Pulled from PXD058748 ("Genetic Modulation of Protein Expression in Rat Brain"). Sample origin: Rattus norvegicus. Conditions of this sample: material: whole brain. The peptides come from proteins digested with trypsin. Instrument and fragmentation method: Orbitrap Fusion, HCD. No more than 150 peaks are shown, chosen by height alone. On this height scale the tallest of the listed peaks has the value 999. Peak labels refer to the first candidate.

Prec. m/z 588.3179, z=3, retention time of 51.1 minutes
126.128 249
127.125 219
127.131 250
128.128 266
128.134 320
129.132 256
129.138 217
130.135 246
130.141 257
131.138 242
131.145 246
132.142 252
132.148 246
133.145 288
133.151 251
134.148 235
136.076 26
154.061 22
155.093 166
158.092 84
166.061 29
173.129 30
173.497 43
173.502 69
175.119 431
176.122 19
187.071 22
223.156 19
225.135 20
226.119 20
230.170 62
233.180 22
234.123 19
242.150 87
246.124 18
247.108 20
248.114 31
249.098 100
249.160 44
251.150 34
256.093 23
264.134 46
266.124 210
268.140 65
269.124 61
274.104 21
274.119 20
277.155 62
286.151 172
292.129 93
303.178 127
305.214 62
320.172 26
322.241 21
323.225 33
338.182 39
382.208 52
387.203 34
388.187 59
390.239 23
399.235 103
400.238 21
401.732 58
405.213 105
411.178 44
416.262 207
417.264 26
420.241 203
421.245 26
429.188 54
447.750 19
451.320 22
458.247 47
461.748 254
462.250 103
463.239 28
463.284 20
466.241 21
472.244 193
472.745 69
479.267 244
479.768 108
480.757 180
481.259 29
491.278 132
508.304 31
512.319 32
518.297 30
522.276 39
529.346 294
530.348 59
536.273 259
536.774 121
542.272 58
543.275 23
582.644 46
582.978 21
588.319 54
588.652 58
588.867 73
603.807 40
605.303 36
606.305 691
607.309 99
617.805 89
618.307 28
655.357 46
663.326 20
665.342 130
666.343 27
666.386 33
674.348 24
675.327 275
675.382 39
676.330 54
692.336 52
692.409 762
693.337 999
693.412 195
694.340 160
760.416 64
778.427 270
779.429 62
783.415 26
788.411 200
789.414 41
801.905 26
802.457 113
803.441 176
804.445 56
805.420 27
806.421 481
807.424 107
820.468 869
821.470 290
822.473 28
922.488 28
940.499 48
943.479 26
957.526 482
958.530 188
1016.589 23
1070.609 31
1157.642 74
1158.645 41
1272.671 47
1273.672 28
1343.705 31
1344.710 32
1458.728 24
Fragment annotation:
126.128,reporter
127.125,reporter
127.131,reporter
128.128,reporter
128.134,reporter
129.132,reporter
129.138,reporter
130.135,reporter
130.141,reporter
131.138,reporter
131.145,reporter
132.142,reporter
132.148,reporter
133.145,reporter
133.151,reporter
134.148,reporter
136.076,immonium Y
158.092,y1-NH3
175.119,y1
176.122,y1 isotope
187.071,int(AD)
223.156,int(IH-CO)
242.150,int(LQ)
249.160,int(YL-CO)
251.150,int(IH)
256.093,int(ADS-H2O)
264.134,int(QY-CO)
266.124,int(HQ)
274.104,int(ADS)
277.155,int(YL)
286.151,y2-NH3
292.129,int(QY)
303.178,y2
305.214,cleaved tag
320.172,int(SIH-H2O)
338.182,int(SIH)
390.239,int(YLL)
399.235,y3-NH3
400.238,y3-NH3 isotope
405.213,int(QYL)
416.262,y3
417.264,y3 isotope
420.241,b1
421.245,b1 isotope
429.188,int(HQY)
463.239,b6-H2O++
463.284,a2
466.241,int(SIHQ)
472.244,b6++
472.745,b6++ isotope
479.267,y7++
479.768,y7++ isotope
491.278,b2
512.319,y4-NH3
518.297,int(QYLL)
529.346,y4
530.348,y4 isotope
536.273,b7++
536.774,b7++ isotope
542.272,int(IHQY)
543.275,int(IHQY) isotope
582.644,precursor-NH3+++
582.978,precursor-NH3+++ isotope
588.319,precursor+++
588.652,precursor+++ isotope
606.305,b3
607.309,b3 isotope
617.805,b8++
618.307,b8++ isotope
665.342,b9-H2O++
674.348,b9++
675.327,b4-H2O
675.382,y5-NH3
676.330,b4-H2O isotope
692.409,y5
693.337,b4
693.412,y5 isotope
694.340,b4 isotope
778.427,a5
779.429,a5 isotope
788.411,b5-H2O
789.414,b5-H2O isotope
803.441,y6-NH3
804.445,y6-NH3 isotope
806.421,b5
807.424,b5 isotope
820.468,y6
821.470,y6 isotope
822.473,y6 2nd isotope
940.499,y7-NH3
943.479,b6
957.526,y7
958.530,y7 isotope
1070.609,y8
1157.642,y9
1158.645,y9 isotope
1272.671,y10
1273.672,y10 isotope
1343.705,y11
1344.710,y11 isotope
Sequence: (tmtpro)-DADSIHQYLLQR
Est. probability: 99%
Alternatives: none in contention
Modifications: a TMTpro tag on the N-terminus
Elemental formula: C71[13C]7H124N20[15N]2O24
Calculated monoisotopic mass: 1761.9334 Da
Precursor mass error: -0.9 ppm
Explained intensity: 86%
Taxon: Rattus norvegicus
Observed mass: 1761.932 Da
Order not shown by the fragments: none